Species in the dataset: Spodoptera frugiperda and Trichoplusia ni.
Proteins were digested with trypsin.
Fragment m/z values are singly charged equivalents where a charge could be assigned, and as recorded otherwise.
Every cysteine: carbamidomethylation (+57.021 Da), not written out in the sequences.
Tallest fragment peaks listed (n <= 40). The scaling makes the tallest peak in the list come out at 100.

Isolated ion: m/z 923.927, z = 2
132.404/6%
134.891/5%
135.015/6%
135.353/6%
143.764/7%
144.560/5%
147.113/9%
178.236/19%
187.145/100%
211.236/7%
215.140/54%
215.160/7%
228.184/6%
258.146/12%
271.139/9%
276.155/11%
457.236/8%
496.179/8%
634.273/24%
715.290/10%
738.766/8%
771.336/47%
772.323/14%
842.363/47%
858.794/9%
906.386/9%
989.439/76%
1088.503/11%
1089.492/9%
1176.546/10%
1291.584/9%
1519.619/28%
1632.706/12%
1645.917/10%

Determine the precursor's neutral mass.
From (m/z − 1.00728) × 2 we get 1845.839 Da.

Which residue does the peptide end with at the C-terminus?
That is lysine (K).

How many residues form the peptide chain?
The peptide is 16 residues long.

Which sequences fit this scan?
- TLLDNDSVFAHNEDEK (almost certain)

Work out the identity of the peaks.
147.113 is y1, 187.145 is a2, 215.140 is b2, 258.146 is y2-H2O, 276.155 is y2, 496.179 is int HNED, 634.273 is y5, 771.336 is y6, 842.363 is y7, 989.439 is y8, 1088.503 is y9, 1519.619 is y13, 1632.706 is y14

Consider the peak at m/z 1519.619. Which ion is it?
The peak at m/z 1519.619 is the ion y13, which here means the last 13 residues (DNDSVFAHNEDEK), charge 1+.

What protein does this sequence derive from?
Uncharacterized protein LOC113500331 (LOC113500331, A0A7E5W884, Trichoplusia ni), residues 468 to 483.

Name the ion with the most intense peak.
Peak m/z 187.145 -> a2: the first 2 residues (TL), charge 1+, minus CO.